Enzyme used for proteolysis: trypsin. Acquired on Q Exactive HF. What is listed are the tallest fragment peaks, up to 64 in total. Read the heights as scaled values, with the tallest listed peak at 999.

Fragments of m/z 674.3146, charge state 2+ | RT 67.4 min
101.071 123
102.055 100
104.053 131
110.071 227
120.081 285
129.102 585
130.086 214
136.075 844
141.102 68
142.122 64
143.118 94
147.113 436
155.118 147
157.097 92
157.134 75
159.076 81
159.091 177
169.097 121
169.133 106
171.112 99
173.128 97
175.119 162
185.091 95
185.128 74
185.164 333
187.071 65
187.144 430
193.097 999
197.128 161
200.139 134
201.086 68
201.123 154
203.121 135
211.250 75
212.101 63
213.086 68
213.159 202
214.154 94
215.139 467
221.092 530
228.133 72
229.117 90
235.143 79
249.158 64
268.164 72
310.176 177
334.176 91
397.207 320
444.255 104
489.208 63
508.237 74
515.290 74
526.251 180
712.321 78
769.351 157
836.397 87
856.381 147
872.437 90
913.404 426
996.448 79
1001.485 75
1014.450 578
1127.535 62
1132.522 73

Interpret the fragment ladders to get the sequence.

For the precursor at m/z 674.3146 in charge state 2+, the neutral mass is 1346.615 Da.

y ladder from the C-terminus, baseline water + proton = 19.018:
y1 147.113: +128.095 = K
y2 310.176: +163.063 = Y
y3 397.207: +87.031 = S
y4 526.251: +129.044 = E
y6 769.351: +243.100 = perhaps D + Q, or E + N, or G + W (order unknown)
y7 856.381: +87.030 = S
y8 913.404: +57.023 = G
y9 1014.450: +101.046 = T
y10 1127.535: +113.085 = L/I
From the last y ion to the intact peptide (MH+): 220.09 = perhaps G + Y (order unknown)

Reading from the N-terminal end, the b series starts at a proton (1.007):
b2 221.092: +220.085 = perhaps G + Y (order unknown)
b3 334.176: +113.084 = L/I

Sequence with mass gaps: [220.085]LTGS[243.100]ESYK. I and L are not distinguished.

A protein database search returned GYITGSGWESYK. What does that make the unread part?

GY weighs 220.085, for the gap of 220.085.
GW weighs 243.101, for the gap of 243.100.
Its calculated mass is 1346.614 Da, and the precursor gives 1346.615.

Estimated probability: 99%
What each peak is: y1 (147.113), y2 (310.176), y3 (397.207), y4 (526.251), y6 (769.351), y7 (856.381), y8 (913.404), y9 (1014.450), y10 (1127.535), b2 (221.092), b3 (334.176), y1-H2O (129.102), y1-NH3 (130.086), y4-H2O (508.237), y9-H2O (996.448), a2 (193.097), int TG (159.076), int IT-CO (187.144), int IT-H2O (197.128), int IT (215.139), immonium E (102.055), immonium Y (136.075), immonium W (159.091)